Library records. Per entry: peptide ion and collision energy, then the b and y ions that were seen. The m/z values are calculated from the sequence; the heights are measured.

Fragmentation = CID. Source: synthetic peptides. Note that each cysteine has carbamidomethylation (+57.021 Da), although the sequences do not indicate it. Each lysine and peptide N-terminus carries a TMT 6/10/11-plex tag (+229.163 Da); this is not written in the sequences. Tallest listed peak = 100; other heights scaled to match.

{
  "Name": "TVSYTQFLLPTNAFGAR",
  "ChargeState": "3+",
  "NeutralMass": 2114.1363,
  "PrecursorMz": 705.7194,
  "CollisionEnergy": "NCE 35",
  "peaks": [[303.18, 2, "y(3)"], [417.22, 11, "y(8)^2"], [430.29, 4, "b(2)"], [450.25, 4, "y(4)"], [473.76, 4, "y(9)^2"], [521.28, 2, "y(5)"], [530.30, 2, "y(10)^2"], [603.84, 2, "y(11)^2"], [635.33, 4, "y(6)"], [667.86, 1, "y(12)^2"], [680.38, 4, "b(4)"], [736.37, 2, "y(7)"], [833.43, 100, "y(8)"], [909.49, 9, "b(6)"], [946.51, 15, "y(9)"], [1056.56, 6, "b(7)"], [1059.59, 2, "y(10)"], [1169.64, 4, "b(8)"], [1282.72, 6, "b(9)"]]
}

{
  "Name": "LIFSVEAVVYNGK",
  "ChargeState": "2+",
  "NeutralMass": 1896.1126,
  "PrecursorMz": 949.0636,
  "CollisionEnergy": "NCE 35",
  "peaks": [[343.25, 20, "b(1)"], [376.28, 54, "y(1)"], [433.30, 12, "y(2)"], [456.34, 32, "b(2)"], [490.29, 5, "y(7)^2"], [547.34, 21, "y(3)"], [603.41, 22, "b(3)"], [604.35, 7, "y(9)^2"], [647.86, 11, "y(10)^2"], [690.44, 37, "b(4)"], [710.40, 34, "y(4)"], [721.40, 7, "y(11)^2"], [777.94, 23, "y(12)^2"], [789.51, 40, "b(5)"], [809.47, 52, "y(5)"], [908.54, 65, "y(6)"], [918.55, 100, "b(6)"], [979.58, 57, "y(7)"], [989.59, 19, "b(7)"], [1088.66, 39, "b(8)"], [1108.62, 54, "y(8)"], [1187.72, 27, "b(9)"], [1207.69, 27, "y(9)"], [1294.72, 32, "y(10)"], [1350.79, 12, "b(10)"], [1441.79, 35, "y(11)"], [1464.83, 9, "b(11)"], [1521.85, 12, "b(12)"], [1554.87, 16, "y(12)"]]
}

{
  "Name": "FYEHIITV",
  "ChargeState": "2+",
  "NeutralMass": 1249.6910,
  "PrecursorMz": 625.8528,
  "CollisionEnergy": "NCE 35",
  "peaks": [[219.13, 2, "y(2)"], [332.22, 2, "y(3)"], [403.71, 64, "b(4)^2"], [460.25, 100, "b(5)^2"], [516.79, 93, "b(6)^2"], [567.31, 43, "b(7)^2"], [669.34, 8, "b(3)"], [806.40, 20, "b(4)"], [919.49, 18, "b(5)"], [1032.57, 4, "b(6)"]]
}